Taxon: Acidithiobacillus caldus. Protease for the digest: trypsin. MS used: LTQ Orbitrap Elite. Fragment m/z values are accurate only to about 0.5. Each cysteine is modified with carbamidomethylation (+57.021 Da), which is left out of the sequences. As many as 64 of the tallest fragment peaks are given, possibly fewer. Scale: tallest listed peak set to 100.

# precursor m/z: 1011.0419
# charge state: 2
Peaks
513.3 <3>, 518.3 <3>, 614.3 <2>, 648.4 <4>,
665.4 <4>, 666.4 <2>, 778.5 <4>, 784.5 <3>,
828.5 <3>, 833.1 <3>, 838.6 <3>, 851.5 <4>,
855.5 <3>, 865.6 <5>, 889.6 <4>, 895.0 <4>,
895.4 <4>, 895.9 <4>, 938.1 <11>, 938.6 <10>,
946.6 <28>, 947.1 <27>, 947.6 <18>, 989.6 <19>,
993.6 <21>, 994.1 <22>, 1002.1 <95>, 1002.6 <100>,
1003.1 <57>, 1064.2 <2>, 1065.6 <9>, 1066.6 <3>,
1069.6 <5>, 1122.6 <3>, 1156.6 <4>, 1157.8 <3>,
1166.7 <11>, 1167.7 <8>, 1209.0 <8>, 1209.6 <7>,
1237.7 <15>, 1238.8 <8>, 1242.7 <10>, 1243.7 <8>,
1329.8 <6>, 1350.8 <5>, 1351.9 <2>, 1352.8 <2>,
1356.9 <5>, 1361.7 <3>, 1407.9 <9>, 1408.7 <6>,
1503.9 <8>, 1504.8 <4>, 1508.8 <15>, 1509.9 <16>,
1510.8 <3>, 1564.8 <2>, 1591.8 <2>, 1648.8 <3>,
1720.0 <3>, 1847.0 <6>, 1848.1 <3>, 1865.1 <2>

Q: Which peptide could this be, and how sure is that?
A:
- ENLRTGLATLSSLFSQQR (confidence 0.99)

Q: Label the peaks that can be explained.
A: 513.3 is b4, 518.3 is y4, 614.3 is b5, 648.4 is y5-NH3, 665.4 is y5, 666.4 is y5+i, 778.5 is y6, 784.5 is b7, 833.1 is y15²⁺, 838.6 is b8-NH3, 855.5 is b8, 865.6 is y7, 889.6 is y16²⁺, 938.6 is b9-H2O, 946.6 is y17²⁺, 1002.1 is prec-H2O²⁺, 1065.6 is y9, 1066.6 is y9+i, 1069.6 is b10, 1156.6 is b11, 1157.8 is b11+i, 1166.7 is y10, 1167.7 is y10+i, 1237.7 is y11, 1238.8 is y11+i, 1350.8 is y12, 1351.9 is y12+i, 1356.9 is b13, 1407.9 is y13, 1408.7 is y13+i, 1503.9 is b14, 1504.8 is b14+i, 1508.8 is y14, 1509.9 is y14+i, 1847.0 is b17, 1848.1 is b17+i

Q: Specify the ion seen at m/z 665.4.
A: The ion at m/z 665.4 is y5, corresponding to the last 5 residues (FSQQR), charge 1+.